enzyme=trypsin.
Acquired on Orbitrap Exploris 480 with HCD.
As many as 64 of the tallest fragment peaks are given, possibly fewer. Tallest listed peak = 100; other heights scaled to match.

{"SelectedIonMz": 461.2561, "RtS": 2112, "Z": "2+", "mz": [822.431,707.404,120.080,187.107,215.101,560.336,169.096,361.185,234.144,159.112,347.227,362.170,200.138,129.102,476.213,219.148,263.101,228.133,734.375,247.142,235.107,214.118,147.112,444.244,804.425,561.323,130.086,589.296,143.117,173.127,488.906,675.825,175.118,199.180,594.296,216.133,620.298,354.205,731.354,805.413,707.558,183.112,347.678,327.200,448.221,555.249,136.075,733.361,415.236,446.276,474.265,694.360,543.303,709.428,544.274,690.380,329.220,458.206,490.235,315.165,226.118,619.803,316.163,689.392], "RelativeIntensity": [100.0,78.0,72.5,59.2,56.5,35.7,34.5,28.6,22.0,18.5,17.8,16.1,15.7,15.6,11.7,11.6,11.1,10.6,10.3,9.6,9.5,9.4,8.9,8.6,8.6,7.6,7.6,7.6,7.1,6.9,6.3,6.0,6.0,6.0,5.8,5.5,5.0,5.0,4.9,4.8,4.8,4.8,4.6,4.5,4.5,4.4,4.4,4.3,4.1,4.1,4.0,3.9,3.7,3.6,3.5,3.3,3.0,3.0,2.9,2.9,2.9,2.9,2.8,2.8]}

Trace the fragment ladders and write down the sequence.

In neutral form, the 2+ precursor at m/z 461.2561 has a mass of 920.498 Da.

y ions read from the C-terminal end; the starting point is water plus a proton (19.018):
y1 147.112: +128.094 = K
y2 234.144: +87.032 = S
y3 347.227: +113.083 = L/I
y5 560.336: +213.109 = a gap that fits G + R, or N + V (order open)
y6 707.404: +147.068 = F
y7 822.431: +115.027 = D
Difference between MH+ and the last y ion: 99.07 = V

b ions in order from the N-terminus, measured from a proton (1.007):
b2 215.101: +214.094 = a gap that fits D + V (order open)
b3 362.170: +147.069 = F

So far the sequence reads VDF<213.109>LSK, with masses in place of the unread parts. Mass does not tell L from I, so L stands for either.

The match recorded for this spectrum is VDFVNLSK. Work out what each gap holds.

VN accounts for the 213.109 gap (calc. 213.111).
Its calculated mass is 920.497 Da, and the precursor gives 920.498.

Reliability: 0.99
Explained peaks:
120.08  imm. F
129.10  y1-H2O
130.09  y1-NH3
147.11  y1
187.11  a2
200.14  int(NL-CO)
214.12  int(VN)
215.10  b2
216.13  y2-H2O
219.15  int(FV-CO)
228.13  int(NL)
234.14  y2
235.11  int(DF-CO)
247.14  int(FV)
263.10  int(DF)
315.17  int(NLS)
327.20  int(VNL)
329.22  y3-H2O
347.23  y3
354.21  y6++
361.19  int(FVN)
362.17  b3
444.24  y4-NH3
474.27  int(FVNL)
476.21  int(DFVN)
560.34  y5
689.39  y6-H2O
690.38  y6-NH3
707.40  y6
804.43  y7-H2O
822.43  y7